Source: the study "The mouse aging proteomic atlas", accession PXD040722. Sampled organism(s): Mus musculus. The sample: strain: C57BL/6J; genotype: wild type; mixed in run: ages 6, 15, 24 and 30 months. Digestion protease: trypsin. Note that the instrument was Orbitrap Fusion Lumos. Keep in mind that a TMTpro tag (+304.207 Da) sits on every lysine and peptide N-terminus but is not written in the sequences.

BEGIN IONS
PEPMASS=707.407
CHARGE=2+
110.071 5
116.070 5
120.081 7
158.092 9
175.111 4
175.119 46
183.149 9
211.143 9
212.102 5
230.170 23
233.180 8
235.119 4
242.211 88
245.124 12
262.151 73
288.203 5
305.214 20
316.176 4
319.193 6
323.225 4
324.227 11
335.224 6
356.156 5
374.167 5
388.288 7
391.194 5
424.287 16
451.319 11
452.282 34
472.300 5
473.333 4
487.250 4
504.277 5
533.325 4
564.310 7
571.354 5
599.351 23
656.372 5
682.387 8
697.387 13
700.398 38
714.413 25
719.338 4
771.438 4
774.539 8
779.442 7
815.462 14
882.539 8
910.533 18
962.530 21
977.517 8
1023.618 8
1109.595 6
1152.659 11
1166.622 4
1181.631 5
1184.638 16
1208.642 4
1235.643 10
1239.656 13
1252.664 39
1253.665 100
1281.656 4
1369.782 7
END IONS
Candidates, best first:
* FFTPILESR (99%)
Molecular formula: C61[13C]7H105N13[15N]2O17
Calculated mass: 1412.7988 Da
Bonds covered: 7 of 8
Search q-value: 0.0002
Stretches of unproven order: P4-I5
Explained peaks:
m/z 120.081: imm F
m/z 158.092: y1-NH3
m/z 175.119: y1
m/z 183.149: internal PI-CO
m/z 211.143: internal PI
m/z 245.124: y2-NH3
m/z 262.151: y2
m/z 305.214: cleaved tag
m/z 324.227: internal PIL
m/z 374.167: y3-NH3
m/z 391.194: y3
m/z 424.287: a1
m/z 452.282: b1
m/z 487.250: y4-NH3
m/z 504.277: y4
m/z 571.354: a2
m/z 599.351: b2
m/z 682.387: b3-H2O
m/z 697.387: y6-NH3
m/z 700.398: b3
m/z 714.413: y6
m/z 779.442: b4-H2O
m/z 815.462: y7
m/z 882.539: a5
m/z 910.533: b5
m/z 962.530: y8
m/z 1023.618: b6
m/z 1152.659: b7